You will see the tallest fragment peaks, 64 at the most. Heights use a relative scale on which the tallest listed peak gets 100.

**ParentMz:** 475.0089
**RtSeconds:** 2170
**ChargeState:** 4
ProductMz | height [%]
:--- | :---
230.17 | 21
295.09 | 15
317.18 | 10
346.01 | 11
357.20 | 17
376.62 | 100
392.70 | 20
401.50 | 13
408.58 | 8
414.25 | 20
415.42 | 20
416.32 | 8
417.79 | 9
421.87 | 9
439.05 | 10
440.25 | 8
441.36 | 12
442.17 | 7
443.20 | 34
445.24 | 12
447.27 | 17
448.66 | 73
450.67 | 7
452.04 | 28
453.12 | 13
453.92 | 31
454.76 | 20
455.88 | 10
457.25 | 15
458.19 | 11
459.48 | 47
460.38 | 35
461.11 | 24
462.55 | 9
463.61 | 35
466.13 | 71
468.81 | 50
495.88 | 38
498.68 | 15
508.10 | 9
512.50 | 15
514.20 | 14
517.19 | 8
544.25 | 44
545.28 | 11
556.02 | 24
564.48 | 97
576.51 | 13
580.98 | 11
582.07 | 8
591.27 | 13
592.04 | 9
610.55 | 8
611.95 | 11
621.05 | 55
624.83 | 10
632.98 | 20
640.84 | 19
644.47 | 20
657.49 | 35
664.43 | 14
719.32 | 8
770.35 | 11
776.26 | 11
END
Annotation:
376.62: y1 or y7(3+)
495.88: y6(2+)
544.25: b3
545.28: b3 M+1
564.48: y7(2+)
610.55: y3
621.05: y8(2+)
644.47: b9(2+)
657.49: b4
Sequence: (tmt)-GQEILHC(cam)YGPHK(tmt), 0.95
Modifications: a TMT 6/10/11-plex tag on the N-terminus, carbamidomethylation on C7 and a TMT 6/10/11-plex tag on K12; Explained intensity: 29%; Cleavages seen: 5 of 11; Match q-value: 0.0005; Taxon: Homo sapiens; Precursor neutral mass: 1896.006 Da; Residues whose order the peaks leave open: G1-E3, C7-G9, P10-K12

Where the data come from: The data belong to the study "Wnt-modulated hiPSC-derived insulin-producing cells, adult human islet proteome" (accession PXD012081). Material from Homo sapiens was analysed. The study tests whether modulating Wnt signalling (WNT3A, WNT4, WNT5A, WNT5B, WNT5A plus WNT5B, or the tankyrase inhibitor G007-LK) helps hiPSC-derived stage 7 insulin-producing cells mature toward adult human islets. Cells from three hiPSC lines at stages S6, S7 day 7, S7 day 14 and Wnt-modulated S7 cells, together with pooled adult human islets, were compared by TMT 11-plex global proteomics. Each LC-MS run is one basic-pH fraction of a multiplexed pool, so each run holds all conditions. The peptides result from digestion with trypsin. Setup: Orbitrap Fusion, CID. Low-resolution MS/MS; allow 0.5 m/z on fragment masses.